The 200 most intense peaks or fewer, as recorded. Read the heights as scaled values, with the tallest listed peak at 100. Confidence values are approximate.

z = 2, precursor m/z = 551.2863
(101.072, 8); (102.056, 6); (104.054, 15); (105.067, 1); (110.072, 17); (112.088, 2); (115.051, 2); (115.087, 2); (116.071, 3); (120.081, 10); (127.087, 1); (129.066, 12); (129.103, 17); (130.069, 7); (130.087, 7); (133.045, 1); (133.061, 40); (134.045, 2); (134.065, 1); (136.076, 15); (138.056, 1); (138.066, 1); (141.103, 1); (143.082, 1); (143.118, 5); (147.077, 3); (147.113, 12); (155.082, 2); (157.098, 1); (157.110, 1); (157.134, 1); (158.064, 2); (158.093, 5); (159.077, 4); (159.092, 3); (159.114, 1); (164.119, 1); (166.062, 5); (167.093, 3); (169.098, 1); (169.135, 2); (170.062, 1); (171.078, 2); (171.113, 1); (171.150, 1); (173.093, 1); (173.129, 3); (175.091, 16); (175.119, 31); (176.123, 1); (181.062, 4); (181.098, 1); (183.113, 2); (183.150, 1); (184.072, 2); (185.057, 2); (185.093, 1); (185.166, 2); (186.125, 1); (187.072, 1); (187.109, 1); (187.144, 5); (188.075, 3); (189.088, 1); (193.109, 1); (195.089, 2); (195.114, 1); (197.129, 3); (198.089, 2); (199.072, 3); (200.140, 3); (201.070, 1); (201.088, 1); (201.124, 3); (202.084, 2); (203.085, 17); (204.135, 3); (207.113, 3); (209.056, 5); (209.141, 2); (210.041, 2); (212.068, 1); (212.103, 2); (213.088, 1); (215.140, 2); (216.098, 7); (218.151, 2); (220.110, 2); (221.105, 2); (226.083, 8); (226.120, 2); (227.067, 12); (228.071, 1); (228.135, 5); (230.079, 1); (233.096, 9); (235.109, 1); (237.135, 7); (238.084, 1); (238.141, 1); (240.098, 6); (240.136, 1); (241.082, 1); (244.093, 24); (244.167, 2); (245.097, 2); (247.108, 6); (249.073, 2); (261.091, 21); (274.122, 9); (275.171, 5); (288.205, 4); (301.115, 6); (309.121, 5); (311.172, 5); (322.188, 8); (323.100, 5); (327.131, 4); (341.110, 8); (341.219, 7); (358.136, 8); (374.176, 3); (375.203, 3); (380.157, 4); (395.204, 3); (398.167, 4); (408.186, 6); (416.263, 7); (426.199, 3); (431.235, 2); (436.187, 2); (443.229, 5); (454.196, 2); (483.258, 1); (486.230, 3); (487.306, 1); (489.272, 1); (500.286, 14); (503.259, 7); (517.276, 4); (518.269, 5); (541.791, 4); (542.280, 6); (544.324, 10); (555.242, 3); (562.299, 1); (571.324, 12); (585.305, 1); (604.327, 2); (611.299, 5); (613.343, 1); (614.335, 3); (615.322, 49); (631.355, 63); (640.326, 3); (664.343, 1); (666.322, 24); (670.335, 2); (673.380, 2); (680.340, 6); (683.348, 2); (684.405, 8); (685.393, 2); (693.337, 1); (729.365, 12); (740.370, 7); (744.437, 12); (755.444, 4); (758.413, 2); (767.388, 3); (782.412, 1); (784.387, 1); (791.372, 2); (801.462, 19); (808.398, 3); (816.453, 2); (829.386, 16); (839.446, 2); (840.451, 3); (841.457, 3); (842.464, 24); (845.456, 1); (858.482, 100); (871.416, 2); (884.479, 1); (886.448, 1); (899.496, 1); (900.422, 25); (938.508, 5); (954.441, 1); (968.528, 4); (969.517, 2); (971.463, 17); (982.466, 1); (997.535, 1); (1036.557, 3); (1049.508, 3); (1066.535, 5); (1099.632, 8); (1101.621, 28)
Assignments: 175.119 [y1 +R], 288.205 [y2 +L], 416.263 [y3 +Q], 544.324 [y4 +Q], 631.355 [y5 +S], 744.437 [y6 +I], 801.462 [y7 +G], 858.482 [y8 +G], 244.093 [b2 +DQ], 301.115 [b3 +G], 358.136 [b4 +G], 157.110 [y1-H2O], 158.093 [y1-NH3], 613.343 [y5-H2O], 841.457 [y8-NH3], 968.528 [y9-H2O], 969.517 [y9-NH3], 226.083 [b2-H2O], 227.067 [b2-NH3], 341.110 [b4-NH3], 454.196 [b5-NH3], 216.098 [a2], 542.280 [precursor-H2O^2], 228.135 [GGI internal], 101.072 [Q immonium], 112.088 [R-NH3 immonium], 176.123 [y1 iso1], 228.071 [b2-NH3 iso1], 245.097 [b2 iso1]
Interpretation: DQGGISQQLR - almost certain
PTMs: none; Calculated monoisotopic mass: 1100.5574 Da; Intensity explained: 31%; Bonds covered: 8 of 9; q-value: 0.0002; Taxon: Trypanosoma brucei; Neutral mass: 1100.558 Da

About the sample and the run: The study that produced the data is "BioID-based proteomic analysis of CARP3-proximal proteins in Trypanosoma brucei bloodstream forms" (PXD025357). Sample from Trypanosoma brucei. Recorded for this sample: material: cells; time: bloodstream form. Peptides were produced with trypsin as the protease. For these measurements the instrument was Q Exactive. Peaks come from MaxQuant's processed lists, in which most multiply charged fragments are given as 1+.